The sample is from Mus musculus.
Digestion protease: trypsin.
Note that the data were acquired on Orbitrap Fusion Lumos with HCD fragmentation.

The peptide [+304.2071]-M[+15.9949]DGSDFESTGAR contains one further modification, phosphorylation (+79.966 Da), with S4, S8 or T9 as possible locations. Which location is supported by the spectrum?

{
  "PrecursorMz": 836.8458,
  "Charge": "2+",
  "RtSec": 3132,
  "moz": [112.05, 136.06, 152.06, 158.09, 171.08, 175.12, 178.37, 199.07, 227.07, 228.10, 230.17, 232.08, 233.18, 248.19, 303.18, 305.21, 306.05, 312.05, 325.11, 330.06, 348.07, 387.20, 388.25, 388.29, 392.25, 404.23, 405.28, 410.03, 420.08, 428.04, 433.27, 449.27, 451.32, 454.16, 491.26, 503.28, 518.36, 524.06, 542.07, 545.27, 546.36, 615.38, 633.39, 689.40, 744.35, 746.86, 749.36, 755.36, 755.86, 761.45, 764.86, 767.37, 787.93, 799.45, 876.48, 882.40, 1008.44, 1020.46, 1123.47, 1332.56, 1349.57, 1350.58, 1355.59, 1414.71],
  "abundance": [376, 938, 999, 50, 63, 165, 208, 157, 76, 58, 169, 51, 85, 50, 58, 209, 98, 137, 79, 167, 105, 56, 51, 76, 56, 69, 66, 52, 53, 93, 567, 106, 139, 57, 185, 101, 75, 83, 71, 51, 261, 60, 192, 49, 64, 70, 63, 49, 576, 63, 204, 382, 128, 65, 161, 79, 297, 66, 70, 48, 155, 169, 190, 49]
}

Fits S4, not S8: y5 at 491.26, y7 at 767.37 and y8 at 882.40. Supporting ion data: y5 at 491.26, y7 at 767.37 and y8 at 882.40. Fit: S4, not T9. So it is S4: [+304.2071]-M[+15.9949]DGS[+79.9663]DFESTGAR.

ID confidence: almost certain
Matched peaks: y1-NH3 (158.09); y1 (175.12); y3 (303.18); intact tag (305.21); y4-NH3 (387.20); y4 (404.23); y5 (491.26); b2-CH4SO (503.28); y7-H2O (749.36); y7 (767.37); y8 (882.40); y10-H3PO4 (1008.44); y11-H3PO4 (1123.47)